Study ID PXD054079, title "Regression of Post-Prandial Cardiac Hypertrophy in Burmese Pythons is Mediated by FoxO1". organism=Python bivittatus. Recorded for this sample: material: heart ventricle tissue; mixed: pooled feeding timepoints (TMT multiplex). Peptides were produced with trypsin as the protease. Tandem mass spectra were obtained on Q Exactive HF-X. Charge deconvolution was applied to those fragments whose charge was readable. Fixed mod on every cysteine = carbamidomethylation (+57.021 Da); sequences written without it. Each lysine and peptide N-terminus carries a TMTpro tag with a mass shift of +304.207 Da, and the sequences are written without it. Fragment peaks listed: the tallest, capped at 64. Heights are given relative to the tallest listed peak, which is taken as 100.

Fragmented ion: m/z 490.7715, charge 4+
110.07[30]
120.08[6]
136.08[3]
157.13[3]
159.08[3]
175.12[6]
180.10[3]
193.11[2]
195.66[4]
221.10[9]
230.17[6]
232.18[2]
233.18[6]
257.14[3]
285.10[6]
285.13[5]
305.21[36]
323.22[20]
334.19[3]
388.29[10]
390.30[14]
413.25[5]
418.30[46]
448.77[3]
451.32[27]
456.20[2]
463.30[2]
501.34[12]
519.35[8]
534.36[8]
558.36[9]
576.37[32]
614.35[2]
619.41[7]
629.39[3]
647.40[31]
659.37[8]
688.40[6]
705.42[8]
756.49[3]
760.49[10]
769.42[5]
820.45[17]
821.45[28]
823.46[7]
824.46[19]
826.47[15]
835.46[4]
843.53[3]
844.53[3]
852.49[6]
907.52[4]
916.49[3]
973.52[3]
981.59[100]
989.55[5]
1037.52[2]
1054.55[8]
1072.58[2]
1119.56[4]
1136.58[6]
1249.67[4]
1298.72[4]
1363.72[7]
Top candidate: LTGAIM(ox)HFGNM(ox)K
Confidence in the match: 0.95
PTMs: oxidation on M6 and oxidation on M11
Precursor error: +0.1 ppm
Matched intensity: 49%
Bond coverage: 9 of 11
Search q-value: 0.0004
Protein match: Myosin heavy chain, cardiac muscle isoform isoform X3 (LOC103050634, A0A9F2QWV4)
Position in protein: 441-452
Observed mass: 1959.057 Da
Stretches of unproven order: G9-M11
Annotated peaks: 418.30 (b1), 305.21 (tag ion), 576.37 (b3), 647.40 (b4), 110.07 (Imm-H), 451.32 (y1), 390.30 (a1), 501.34 (b2-H2O), 760.49 (b5), 558.36 (b3-H2O), 534.36 (y2-CH4SO), 705.42 (y4-CH4SO), 519.35 (b2), 619.41 (a4), 852.49 (y5-CH4SO), 120.08 (Imm-F), 1136.58 (y7-CH4SO), 989.55 (y6-CH4SO), 769.42 (y4), 907.52 (b6), 1249.67 (y8-CH4SO), 1298.72 (b10-CH4SO), 844.53 (b6-CH4SO 13C), 843.53 (b6-CH4SO), 916.49 (y5), 629.39 (b4-H2O), 456.20 (internal-HFGN)